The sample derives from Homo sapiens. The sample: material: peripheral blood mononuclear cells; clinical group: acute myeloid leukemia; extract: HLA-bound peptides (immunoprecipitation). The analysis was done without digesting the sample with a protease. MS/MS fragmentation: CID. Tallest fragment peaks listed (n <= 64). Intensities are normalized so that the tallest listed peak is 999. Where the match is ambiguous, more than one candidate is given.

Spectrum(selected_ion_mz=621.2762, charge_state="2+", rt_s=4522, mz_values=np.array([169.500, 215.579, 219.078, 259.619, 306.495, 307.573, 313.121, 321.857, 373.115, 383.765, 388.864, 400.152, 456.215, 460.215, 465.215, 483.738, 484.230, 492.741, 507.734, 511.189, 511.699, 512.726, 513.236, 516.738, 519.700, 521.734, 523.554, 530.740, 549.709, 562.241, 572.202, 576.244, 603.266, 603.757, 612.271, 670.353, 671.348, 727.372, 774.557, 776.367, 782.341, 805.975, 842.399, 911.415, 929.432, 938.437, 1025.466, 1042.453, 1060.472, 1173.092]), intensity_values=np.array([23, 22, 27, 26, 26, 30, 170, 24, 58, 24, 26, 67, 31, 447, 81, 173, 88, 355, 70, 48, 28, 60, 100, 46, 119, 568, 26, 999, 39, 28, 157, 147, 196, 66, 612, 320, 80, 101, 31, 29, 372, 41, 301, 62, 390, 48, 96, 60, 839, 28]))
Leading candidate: DTSRPLGDSMY
Match confidence: 99%
Other contenders: none in contention
Modifications: none | Matched intensity: 75% | Bonds covered: 8 of 10 | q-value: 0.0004 | From protein: Next to BRCA1 gene 1 protein (NBR1, Q14596) | Position in protein: 741-751 | Species: Homo sapiens
Peak identities: 219.078 -> SM internal | 313.121 -> y2 | 400.152 -> y3 | 456.215 -> b9-H2O++ | 460.215 -> b4 | 465.215 -> b9++ | 513.236 -> y9++ | 521.734 -> b10-H2O++ | 530.740 -> b10++ | 572.202 -> y5 | 612.271 -> p-H2O++ | 670.353 -> b6 | 727.372 -> b7 | 782.341 -> y7 | 842.399 -> b8 | 911.415 -> b9-H2O | 929.432 -> b9 | 938.437 -> y8 | 1025.466 -> y9 | 1042.453 -> b10-H2O | 1060.472 -> b10